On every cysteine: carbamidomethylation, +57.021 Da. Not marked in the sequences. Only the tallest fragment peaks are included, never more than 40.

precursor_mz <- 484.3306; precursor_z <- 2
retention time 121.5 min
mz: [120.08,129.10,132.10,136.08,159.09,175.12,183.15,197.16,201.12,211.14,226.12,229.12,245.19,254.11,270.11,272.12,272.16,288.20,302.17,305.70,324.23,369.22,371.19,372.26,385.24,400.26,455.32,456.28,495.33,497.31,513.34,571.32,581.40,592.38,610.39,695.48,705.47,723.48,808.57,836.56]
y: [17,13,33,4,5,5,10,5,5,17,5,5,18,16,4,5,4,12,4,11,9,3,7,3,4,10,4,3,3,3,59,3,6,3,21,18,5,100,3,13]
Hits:
1) KSAIIPLIL | near certain, 99%
Elemental formula: C47H86N10O11
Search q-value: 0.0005
Protein: Trans-2,3-enoyl-CoA reductase-like (Tecrl, Q8BFZ1)
Taxon: Mus musculus
Neutral mass: 966.647 Da
Peak assignments:
132.10,y_1
245.19,y_2
455.32,y_4
400.26,b_4
513.34,b_5
610.39,b_6
305.70,b_6^2
723.48,b_7
836.56,b_8
495.33,b_5-H2O
592.38,b_6-H2O
705.47,b_7-H2O
372.26,a_4
695.48,a_7
808.57,a_8
183.15,int IP-CO
211.14,int IP
272.16,int SAI
324.23,int IIP
385.24,int SAII

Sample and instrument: Source species: Mus musculus. Sample details: genotype: wild type; material: heart; extract: integral membrane fraction (carbonate-extracted); time: adult. The protease here was trypsin.